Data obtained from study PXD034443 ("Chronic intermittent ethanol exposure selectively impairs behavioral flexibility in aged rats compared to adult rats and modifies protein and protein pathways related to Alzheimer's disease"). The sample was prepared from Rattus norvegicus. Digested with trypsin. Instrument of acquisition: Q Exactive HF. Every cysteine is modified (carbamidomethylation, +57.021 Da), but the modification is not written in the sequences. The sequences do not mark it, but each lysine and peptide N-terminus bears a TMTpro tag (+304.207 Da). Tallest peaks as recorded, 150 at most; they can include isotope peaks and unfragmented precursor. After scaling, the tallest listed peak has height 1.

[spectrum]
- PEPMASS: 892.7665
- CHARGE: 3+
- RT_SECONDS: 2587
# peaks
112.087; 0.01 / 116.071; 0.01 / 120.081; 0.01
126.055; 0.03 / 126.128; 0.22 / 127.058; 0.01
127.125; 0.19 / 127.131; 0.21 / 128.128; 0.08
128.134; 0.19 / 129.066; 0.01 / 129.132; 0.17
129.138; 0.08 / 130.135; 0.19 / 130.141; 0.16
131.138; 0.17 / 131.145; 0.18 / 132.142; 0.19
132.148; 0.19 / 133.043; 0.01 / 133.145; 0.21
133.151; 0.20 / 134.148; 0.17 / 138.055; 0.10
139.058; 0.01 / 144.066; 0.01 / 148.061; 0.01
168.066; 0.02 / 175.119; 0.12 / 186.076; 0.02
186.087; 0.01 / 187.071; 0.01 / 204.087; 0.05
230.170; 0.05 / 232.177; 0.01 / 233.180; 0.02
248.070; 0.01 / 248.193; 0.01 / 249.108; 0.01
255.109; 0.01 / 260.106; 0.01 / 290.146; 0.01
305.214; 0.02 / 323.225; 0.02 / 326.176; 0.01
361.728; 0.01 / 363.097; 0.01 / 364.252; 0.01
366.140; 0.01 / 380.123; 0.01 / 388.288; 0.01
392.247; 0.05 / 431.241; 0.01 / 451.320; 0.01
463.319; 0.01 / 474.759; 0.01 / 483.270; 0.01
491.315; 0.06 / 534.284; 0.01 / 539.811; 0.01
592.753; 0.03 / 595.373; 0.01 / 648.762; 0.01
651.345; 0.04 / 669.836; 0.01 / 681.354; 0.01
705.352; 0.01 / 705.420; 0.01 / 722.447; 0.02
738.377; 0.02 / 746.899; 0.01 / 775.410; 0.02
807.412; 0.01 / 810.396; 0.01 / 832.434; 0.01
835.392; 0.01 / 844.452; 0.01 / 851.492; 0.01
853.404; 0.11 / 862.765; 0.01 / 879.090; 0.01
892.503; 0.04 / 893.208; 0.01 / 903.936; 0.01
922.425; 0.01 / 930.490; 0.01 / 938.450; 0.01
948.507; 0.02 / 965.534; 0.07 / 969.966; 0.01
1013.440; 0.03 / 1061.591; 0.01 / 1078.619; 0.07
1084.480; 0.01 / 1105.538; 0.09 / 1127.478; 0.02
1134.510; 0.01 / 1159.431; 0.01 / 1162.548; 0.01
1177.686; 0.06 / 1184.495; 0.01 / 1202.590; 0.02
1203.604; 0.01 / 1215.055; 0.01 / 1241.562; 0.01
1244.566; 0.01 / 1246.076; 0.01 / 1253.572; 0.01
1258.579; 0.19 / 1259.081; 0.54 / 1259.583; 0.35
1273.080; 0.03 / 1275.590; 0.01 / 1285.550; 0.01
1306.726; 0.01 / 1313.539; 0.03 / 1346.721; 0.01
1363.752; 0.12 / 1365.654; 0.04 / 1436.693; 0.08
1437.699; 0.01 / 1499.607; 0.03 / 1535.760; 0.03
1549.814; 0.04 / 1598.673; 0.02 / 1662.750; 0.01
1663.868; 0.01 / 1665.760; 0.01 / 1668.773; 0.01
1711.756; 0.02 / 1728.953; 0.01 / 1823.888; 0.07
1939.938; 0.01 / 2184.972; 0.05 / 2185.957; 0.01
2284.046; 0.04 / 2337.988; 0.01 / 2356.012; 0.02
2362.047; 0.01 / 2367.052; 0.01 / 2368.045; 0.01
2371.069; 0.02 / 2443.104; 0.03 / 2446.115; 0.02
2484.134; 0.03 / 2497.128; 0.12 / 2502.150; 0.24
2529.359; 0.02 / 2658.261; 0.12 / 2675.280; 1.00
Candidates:
1) SVCSDCNGEGEVINEKDR - very high
Calculated mass: 2675.2776 Da
Backbone bonds with an ion: 17 of 17
Protein: DnaJ homolog subfamily A member 2 (Dnaja2, O35824)
Protein positions: 184-201
Species: Rattus norvegicus
Peptide ends: one end was not made by the enzyme
Assigned peaks: R-NH3 immonium 112.09, tag reporter 126.13, tag reporter 127.13, tag reporter 127.13, tag reporter 128.13, tag reporter 128.13, tag reporter 129.13, tag reporter 129.14, tag reporter 130.14, tag reporter 130.14, tag reporter 131.14, tag reporter 131.15, tag reporter 132.14, tag reporter 132.15, C(cam) immonium 133.04, tag reporter 133.15, tag reporter 133.15, tag reporter 134.15, y1 175.12, y2 290.15, intact tag 305.21, y3^2 361.73, internal CSD 363.10, a1 364.25, b1 392.25, a2 463.32, y5-NH3^2 474.76, y5^2 483.27, b2 491.32, y6^2 539.81, b3 651.35, y3-NH3 705.42, y3 722.45, b4 738.38, y10^2 746.90, y11^2 775.41, y12^2 832.43, b5-H2O 835.39, y4 851.49, b5 853.40, y13-NH3^2 903.94, y5-NH3 948.51, y5 965.53, y14^2 969.97, b6 1013.44, y6-NH3 1061.59, y6 1078.62, y16-H2O^2 1084.48, b7 1127.48, y17-NH3^2 1134.51, y7 1177.69, b8 1184.50, a9 1285.55, y8 1306.73, b9 1313.54, y9-NH3 1346.72, y9 1363.75, b11 1499.61, y11 1549.81, b12 1598.67, y12 1663.87, b13 1711.76, y13 1823.89